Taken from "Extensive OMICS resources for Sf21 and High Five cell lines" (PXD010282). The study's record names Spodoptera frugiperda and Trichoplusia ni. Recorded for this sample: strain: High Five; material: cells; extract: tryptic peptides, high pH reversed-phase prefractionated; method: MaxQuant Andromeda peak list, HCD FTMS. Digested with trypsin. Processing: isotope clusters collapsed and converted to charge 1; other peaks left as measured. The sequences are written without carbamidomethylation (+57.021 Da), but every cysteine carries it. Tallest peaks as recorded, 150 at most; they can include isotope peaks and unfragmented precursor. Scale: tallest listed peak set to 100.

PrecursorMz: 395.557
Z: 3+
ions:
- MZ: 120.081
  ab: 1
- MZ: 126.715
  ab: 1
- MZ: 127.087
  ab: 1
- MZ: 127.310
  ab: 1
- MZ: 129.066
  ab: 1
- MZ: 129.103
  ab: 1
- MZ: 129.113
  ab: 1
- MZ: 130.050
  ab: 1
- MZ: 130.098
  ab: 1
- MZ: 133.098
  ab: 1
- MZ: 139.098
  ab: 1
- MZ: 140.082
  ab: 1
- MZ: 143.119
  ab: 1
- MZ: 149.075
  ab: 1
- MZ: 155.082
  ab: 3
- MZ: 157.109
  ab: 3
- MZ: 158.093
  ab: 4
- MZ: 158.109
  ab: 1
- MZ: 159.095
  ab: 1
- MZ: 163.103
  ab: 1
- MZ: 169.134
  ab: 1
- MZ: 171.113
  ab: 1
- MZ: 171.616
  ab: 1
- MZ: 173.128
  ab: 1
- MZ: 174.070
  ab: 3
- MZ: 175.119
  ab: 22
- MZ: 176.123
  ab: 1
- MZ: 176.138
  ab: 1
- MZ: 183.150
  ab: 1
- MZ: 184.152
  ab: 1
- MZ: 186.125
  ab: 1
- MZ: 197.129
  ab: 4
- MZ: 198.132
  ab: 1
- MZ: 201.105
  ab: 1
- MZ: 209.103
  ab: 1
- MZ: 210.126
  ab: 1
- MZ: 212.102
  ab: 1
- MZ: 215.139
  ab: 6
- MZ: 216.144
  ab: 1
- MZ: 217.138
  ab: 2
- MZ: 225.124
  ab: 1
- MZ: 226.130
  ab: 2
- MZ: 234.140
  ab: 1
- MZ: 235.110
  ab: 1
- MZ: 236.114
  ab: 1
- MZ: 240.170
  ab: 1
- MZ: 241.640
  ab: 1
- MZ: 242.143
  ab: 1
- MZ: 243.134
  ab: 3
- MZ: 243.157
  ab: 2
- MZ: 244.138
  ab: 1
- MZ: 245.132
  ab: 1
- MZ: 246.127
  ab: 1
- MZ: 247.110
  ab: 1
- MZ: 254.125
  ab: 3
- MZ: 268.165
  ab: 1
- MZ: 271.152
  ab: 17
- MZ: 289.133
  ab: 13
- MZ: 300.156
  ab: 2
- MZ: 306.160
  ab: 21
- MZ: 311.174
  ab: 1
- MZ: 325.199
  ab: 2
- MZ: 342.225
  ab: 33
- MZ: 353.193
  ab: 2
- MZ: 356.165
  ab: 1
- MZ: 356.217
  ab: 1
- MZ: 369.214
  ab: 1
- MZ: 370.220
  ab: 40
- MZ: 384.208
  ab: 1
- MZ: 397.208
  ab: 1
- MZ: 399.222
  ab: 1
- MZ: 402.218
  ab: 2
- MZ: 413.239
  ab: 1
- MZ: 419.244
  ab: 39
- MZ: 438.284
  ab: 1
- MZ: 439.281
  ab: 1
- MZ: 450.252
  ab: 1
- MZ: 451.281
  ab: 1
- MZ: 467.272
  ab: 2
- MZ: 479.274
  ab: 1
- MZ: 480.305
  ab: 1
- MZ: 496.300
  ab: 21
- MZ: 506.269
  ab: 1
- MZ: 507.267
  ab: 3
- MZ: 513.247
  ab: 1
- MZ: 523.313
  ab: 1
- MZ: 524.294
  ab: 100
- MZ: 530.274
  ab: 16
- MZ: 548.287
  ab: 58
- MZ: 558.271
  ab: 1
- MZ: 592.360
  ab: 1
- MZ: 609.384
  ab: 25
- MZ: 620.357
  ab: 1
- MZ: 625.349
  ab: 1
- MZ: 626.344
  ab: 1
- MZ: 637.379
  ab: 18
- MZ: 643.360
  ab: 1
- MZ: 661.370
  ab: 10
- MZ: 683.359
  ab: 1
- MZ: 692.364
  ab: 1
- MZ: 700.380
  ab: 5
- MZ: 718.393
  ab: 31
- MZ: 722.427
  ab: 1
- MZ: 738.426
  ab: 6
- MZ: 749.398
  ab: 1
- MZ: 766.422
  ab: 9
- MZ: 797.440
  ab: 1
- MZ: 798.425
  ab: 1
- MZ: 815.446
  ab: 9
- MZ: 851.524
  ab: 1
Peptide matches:
- RNVPGLEIMR, secure, 99%
Formula: C50H89N17O14S | Matched intensity: 96% | Backbone bonds with an ion: 8 of 9 | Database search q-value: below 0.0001 | Measured neutral mass: 1183.649 Da | Stretches of unproven order: R1-N2
Peak identities: 127.087 is int PG-CO | 129.113 is a1 | 143.119 is int GL-CO | 155.082 is int PG | 157.109 is y1-H2O | 158.093 is y1-NH3 | 159.095 is y1-NH3 isotope | 169.134 is int VP-CO | 171.113 is int GL | 175.119 is y1 | 176.123 is y1 isotope | 197.129 is int VP | 198.132 is int VP isotope | 210.126 is y3^2 | 215.139 is int LE-CO | 216.144 is int LE-CO isotope | 217.138 is int IM-CO | 225.124 is int LE-H2O | 234.140 is b4^2 | 243.134 is int LE | 243.157 is a2 | 244.138 is int LE isotope | 245.132 is int IM | 254.125 is b2-NH3 | 268.165 is int PGL | 271.152 is b2 | 289.133 is y2-NH3 | 300.156 is int GLE | 306.160 is y2 | 311.174 is int NVP | 342.225 is a3 | 353.193 is b3-NH3 | 356.217 is int LEI | 370.220 is b3 | 397.208 is int PGLE | 399.222 is y7-H2O^2 | 402.218 is y3-NH3 | 413.239 is int GLEI | 419.244 is y3 | 439.281 is a4 | 467.272 is b4 | 496.300 is a5 | 506.269 is y9-NH3^2 | 507.267 is b5-NH3 | 524.294 is b5 | 530.274 is y4-H2O | 548.287 is y4 | 609.384 is a6 | 620.357 is b6-NH3 | 637.379 is b6 | 643.360 is y5-H2O | 661.370 is y5 | 700.380 is y6-H2O | 718.393 is y6 | 738.426 is a7 | 749.398 is b7-NH3 | 766.422 is b7 | 797.440 is y7-H2O | 798.425 is y7-NH3 | 815.446 is y7